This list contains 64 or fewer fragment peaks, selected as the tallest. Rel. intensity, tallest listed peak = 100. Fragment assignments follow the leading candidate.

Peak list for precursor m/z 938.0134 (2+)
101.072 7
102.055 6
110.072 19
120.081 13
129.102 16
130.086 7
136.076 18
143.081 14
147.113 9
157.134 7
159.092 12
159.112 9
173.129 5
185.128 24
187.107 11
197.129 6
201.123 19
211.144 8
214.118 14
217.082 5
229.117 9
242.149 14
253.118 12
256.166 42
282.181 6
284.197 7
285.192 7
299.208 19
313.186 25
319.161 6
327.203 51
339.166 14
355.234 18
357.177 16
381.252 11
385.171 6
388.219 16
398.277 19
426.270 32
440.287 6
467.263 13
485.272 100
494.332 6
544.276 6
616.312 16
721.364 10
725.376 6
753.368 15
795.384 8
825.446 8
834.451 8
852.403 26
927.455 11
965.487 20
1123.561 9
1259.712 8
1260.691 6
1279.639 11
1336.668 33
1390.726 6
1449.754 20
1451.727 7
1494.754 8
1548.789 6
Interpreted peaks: y1 +K 147.113 | y4 +PGS 388.219 | y5 +P 485.272 | y6 +M 616.312 | y7 +H 753.368 | y10 +EQI 1123.561 | y12 +GV 1279.639 | y13 +G 1336.668 | y14 +L 1449.754 | y14(2+) 725.376 | b2 +LA 185.128 | b3 +A 256.166 | b4 +A 327.203 | b5 +V 426.270 | b13 1259.712 | y1-18 129.102 | y1-17 130.086 | y5-18 467.263 | a2 157.134 | a4 299.208 | a5 398.277 | internal AA 143.081 | internal VE-28 201.123 | internal AAA 214.118 | internal VE 229.117 | internal QI 242.149 | internal AVL 284.197 | internal AAAV 313.186 | internal PPGS 339.166 | internal AAVL 355.234 | internal VEQ 357.177 | imm(Q) 101.072 | imm(E) 102.055 | imm(H) 110.072
Rank 1: LAAAVLGGVEQIHMPPGSK - 99%
Modifications: none
Bond coverage: 12 of 18
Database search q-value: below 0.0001
Species: Drosophila melanogaster
Residues whose order the peaks leave open: L1-A2, G8-V9, E10-I12, P16-S18

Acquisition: In terms of species, the sample is from Drosophila melanogaster. Digestion: trypsin. Peptides were fragmented with HCD and the spectra were recorded on Q Exactive.